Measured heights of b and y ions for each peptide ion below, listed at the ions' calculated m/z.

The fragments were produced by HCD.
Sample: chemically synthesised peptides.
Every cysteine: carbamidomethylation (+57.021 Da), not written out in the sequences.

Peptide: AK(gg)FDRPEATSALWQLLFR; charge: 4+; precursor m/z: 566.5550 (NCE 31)
175.119   12 y(1)+
218.139   2 y(3)++
274.681   3 y(4)++
314.182   5 b(2)+
322.187   26 y(2)+
338.711   3 y(5)++
415.219   6 b(6)++
431.750   7 y(6)++
435.271   61 y(3)+
461.251   1 b(3)+
515.259   4 b(8)++
529.935   4 b(13)+++
548.355   100 y(4)+
565.783   11 b(9)++
567.327   5 y(9)++
572.622   1 b(14)+++
609.299   26 b(10)++
644.818   100 b(11)++
676.414   74 y(5)+
701.360   72 b(12)++
732.379   3 b(5)+
794.399   13 b(13)++
858.429   4 b(14)++
862.493   20 y(6)+
914.971   1 b(15)++
1029.511   3 b(8)+
1130.559   2 b(9)+
1288.628   9 b(11)+
1401.712   5 b(12)+

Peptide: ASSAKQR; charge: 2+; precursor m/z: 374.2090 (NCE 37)
159.076   31 b(2)+
175.119   80 y(1)+
251.658   34 y(4)++
295.174   40 y(5)++
303.178   73 y(2)+
338.690   28 y(6)++
431.272   87 y(3)+
502.310   93 y(4)+
589.342   100 y(5)+
676.374   38 y(6)+

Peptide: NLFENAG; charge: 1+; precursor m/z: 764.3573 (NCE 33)
147.076   12 y(2)+
228.134   88 b(2)+
261.119   19 y(3)+
375.203   100 b(3)+
504.245   20 b(4)+
618.288   5 b(5)+
689.325   19 b(6)+

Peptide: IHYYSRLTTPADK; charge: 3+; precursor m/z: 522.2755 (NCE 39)
147.113   69 y(1)+
251.150   100 b(2)+
262.140   65 y(2)+
333.177   11 y(3)+
410.709   3 b(6)++
414.214   15 b(3)+
430.230   49 y(4)+
494.775   4 y(9)++
517.775   2 b(8)++
531.277   6 y(5)+
568.298   3 b(9)++
576.306   24 y(10)++
632.325   4 y(6)+
657.838   49 y(11)++
726.367   6 y(12)++
745.409   3 y(7)+
988.542   6 y(9)+
1135.589   1 b(9)+
1151.605   6 y(10)+
1314.669   2 y(11)+